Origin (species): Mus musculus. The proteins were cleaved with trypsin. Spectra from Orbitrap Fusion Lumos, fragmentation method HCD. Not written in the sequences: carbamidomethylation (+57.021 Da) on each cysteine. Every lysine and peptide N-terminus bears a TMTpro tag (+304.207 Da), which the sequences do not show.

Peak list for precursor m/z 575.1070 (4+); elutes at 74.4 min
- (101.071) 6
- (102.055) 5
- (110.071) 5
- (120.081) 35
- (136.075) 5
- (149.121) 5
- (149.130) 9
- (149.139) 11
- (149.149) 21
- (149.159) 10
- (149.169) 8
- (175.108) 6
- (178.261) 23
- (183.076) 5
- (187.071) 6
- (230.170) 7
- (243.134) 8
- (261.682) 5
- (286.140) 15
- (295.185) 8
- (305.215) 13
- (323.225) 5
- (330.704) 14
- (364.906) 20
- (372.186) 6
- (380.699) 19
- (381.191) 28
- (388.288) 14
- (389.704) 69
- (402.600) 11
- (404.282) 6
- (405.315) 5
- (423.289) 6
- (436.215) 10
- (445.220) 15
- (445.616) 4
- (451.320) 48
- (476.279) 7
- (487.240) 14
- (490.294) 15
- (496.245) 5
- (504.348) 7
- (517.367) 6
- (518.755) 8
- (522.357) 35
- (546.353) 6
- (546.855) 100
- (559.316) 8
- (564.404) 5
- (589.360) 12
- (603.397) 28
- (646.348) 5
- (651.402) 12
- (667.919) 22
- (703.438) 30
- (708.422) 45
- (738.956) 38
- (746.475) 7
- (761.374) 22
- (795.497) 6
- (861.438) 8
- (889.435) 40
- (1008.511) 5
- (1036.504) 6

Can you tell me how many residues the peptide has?
The peptide has 14 residues.

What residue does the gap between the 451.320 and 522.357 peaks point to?
The match is alanine (A): gap 71.037, residue mass 71.037.

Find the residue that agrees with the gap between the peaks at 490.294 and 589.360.
A gap of 99.066 fits valine (V), residue mass 99.068.

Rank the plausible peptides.
GQVAKLEAALGEAK, probability 99%

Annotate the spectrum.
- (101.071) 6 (Imm-Q)
- (102.055) 5 (Imm-E)
- (110.071) 5 (none)
- (120.081) 35 (none)
- (136.075) 5 (none)
- (149.121) 5 (none)
- (149.130) 9 (none)
- (149.139) 11 (none)
- (149.149) 21 (none)
- (149.159) 10 (none)
- (149.169) 8 (none)
- (175.108) 6 (none)
- (178.261) 23 (none)
- (183.076) 5 (none)
- (187.071) 6 (none)
- (230.170) 7 (none)
- (243.134) 8 (none)
- (261.682) 5 (y2 2+)
- (286.140) 15 (none)
- (295.185) 8 (none)
- (305.215) 13 (cleaved tag)
- (323.225) 5 (none)
- (330.704) 14 (none)
- (364.906) 20 (none)
- (372.186) 6 (none)
- (380.699) 19 (none)
- (381.191) 28 (none)
- (388.288) 14 (none)
- (389.704) 69 (none)
- (402.600) 11 (none)
- (404.282) 6 (none)
- (405.315) 5 (none)
- (423.289) 6 (none)
- (436.215) 10 (none)
- (445.220) 15 (none)
- (445.616) 4 (none)
- (451.320) 48 (y1)
- (476.279) 7 (none)
- (487.240) 14 (none)
- (490.294) 15 (b2)
- (496.245) 5 (none)
- (504.348) 7 (y2-H2O)
- (517.367) 6 (none)
- (518.755) 8 (none)
- (522.357) 35 (y2)
- (546.353) 6 (none)
- (546.855) 100 (b5 2+)
- (559.316) 8 (none)
- (564.404) 5 (none)
- (589.360) 12 (b3)
- (603.397) 28 (b6 2+)
- (646.348) 5 (none)
- (651.402) 12 (y3)
- (667.919) 22 (b7 2+)
- (703.438) 30 (b8 2+)
- (708.422) 45 (y4)
- (738.956) 38 (b9 2+)
- (746.475) 7 (int. AKLE)
- (761.374) 22 (none)
- (795.497) 6 (b10 2+)
- (861.438) 8 (none)
- (889.435) 40 (none)
- (1008.511) 5 (none)
- (1036.504) 6 (none)

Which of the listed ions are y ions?
y1, y2, y3 and y4.

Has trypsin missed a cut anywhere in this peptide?
The peptide has 1, after K5.